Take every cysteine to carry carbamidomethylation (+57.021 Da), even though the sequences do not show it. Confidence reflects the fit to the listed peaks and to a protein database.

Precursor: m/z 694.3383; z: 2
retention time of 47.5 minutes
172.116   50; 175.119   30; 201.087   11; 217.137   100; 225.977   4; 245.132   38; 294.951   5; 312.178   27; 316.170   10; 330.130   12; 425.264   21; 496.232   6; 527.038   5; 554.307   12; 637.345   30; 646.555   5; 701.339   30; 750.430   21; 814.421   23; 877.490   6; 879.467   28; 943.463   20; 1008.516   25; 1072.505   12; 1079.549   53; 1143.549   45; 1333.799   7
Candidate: MIAEEIM[Oxidation]EIHR
Confidence: 99%
Also possible: none found
Modifications: oxidation on M7
Monoisotopic mass: 1386.6636 Da
Bond coverage: 9 of 10
Protein: Basic helix-loop-helix ARNT-like protein 1 (BMAL1, O00327)
Taxon: Homo sapiens
Measured neutral mass: 1386.662 Da
Annotated peaks:
y(1) 175.119
internal AE 201.087
a(2) 217.137
b(2) 245.132
y(2) 312.178
b(3) 316.170
internal AEE 330.130
y(3) 425.264
y(4) 554.307
y(5)-64 637.345
y(5) 701.339
y(6)-64 750.430
y(6) 814.421
y(7)-64 879.467
y(7) 943.463
y(8)-64 1008.516
y(8) 1072.505
y(9)-64 1079.549
y(9) 1143.549

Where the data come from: The sample was prepared from Homo sapiens. The digesting enzyme was trypsin. Dissociation method: HCD.